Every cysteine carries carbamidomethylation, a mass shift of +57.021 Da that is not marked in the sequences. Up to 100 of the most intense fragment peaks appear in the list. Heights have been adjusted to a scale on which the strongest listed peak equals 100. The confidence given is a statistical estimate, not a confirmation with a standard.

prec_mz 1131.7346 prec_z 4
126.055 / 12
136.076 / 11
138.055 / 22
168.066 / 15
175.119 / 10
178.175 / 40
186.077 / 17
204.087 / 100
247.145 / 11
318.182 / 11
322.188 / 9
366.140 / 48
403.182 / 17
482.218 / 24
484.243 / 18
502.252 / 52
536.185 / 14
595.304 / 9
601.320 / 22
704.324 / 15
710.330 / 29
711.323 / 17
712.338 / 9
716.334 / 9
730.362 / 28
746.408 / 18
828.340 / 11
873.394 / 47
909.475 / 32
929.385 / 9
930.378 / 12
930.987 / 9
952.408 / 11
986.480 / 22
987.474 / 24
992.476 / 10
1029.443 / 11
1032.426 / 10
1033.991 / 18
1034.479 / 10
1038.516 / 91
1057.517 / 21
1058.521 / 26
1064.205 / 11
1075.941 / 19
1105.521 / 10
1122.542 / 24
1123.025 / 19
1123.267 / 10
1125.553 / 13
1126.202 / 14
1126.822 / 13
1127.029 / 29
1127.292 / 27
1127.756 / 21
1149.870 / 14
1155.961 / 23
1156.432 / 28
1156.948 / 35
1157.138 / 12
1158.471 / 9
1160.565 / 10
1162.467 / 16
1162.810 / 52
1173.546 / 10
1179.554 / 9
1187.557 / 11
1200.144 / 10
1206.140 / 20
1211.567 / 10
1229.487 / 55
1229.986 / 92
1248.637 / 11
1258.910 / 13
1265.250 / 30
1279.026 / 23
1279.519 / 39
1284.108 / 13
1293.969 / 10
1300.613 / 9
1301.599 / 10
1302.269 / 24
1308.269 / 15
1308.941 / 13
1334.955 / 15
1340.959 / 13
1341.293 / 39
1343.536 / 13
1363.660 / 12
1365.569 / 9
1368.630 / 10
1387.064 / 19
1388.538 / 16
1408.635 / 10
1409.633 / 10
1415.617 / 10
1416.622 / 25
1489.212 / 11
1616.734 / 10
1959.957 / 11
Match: FVAISDLYEPIDDGSESQ[+0.9840]VFCSCSYDATTHFETTCN[+0.9840]DIK
How sure: medium, 80%
Could also be: none of these, very low, 20%
Observed mass: 4522.909 Da
Fragment annotation: Imm-Y = 136.076 | b2 = 247.145 | b3 = 318.182 | b7 = 746.408 | b8 = 909.475 | y16(2+) = 952.408 | y17(2+) = 1032.426 | b9 = 1038.516 | y18(2+) = 1075.941 | y19(2+) = 1155.961 | y30(3+) = 1162.810 | y20(2+) = 1229.487 | y20(2+) 13C = 1229.986 | y21(2+) = 1279.026 | y21(2+) 13C = 1279.519 | y22(2+) = 1343.536 | y23(2+) = 1387.064

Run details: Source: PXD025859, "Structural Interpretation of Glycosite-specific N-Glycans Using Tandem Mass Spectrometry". The study develops StrucGP, an algorithm for interpreting site-specific N-glycan structures on intact glycopeptides from tandem mass spectra. Intact glycopeptides from mouse brain, Drosophila cells and a mixture of four standard glycoproteins were analysed, using different combinations of desalting and enrichment columns and exoglycosidase digestions (sialidase, fucosidase, hexosaminidase, galactosidase) to validate the structure assignments. Sample details: organism: Mus musculus; material: brain; treatment: sialidase. The enzyme used for digestion was trypsin. Instrument: Orbitrap Fusion Lumos; fragmentation: HCD.